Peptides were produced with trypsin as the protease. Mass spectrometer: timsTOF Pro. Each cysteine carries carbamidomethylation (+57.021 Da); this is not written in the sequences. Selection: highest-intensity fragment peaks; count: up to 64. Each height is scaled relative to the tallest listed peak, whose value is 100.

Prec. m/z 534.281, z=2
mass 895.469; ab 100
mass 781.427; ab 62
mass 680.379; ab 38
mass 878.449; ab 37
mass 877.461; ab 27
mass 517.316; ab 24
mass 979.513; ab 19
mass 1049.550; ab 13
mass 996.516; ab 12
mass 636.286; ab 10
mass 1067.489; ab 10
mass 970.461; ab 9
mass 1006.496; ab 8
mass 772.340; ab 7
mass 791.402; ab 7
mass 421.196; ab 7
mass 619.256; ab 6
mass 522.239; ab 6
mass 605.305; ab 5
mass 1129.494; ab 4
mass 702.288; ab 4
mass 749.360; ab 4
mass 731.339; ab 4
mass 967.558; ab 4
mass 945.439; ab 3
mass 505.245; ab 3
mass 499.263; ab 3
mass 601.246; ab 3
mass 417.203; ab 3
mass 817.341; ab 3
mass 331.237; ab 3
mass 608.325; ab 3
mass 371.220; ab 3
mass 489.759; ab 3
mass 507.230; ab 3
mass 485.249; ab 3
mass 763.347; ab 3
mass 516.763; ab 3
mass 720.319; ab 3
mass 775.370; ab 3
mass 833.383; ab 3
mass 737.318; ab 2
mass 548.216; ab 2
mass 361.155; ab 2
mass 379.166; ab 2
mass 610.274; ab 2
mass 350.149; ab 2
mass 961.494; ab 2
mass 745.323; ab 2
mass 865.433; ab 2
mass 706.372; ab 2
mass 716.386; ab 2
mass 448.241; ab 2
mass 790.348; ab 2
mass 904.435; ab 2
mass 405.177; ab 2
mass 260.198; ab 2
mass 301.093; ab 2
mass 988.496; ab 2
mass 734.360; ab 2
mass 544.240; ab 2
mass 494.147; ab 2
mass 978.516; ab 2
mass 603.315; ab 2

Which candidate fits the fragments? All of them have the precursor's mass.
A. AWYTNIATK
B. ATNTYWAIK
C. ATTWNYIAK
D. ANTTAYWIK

B, i.e. ATNTYWAIK. The counts of b and y ions that match are 4 for A, 8 for B, 5 for C and 4 for D.

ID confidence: very high
Peak identities:
| m/z | ion |
|---|---|
| 260.198 | y2 |
| 331.237 | y3 |
| 517.316 | y4 |
| 680.379 | y5 |
| 781.427 | y6 |
| 895.469 | y7 |
| 448.241 | y7++ |
| 996.516 | y8 |
| 877.461 | y7-H2O |
| 878.449 | y7-NH3 |
| 978.516 | y8-H2O |
| 489.759 | y8-H2O++ |
| 790.348 | b7-H2O |
| 350.149 | int YW |
| 522.239 | int TYWA |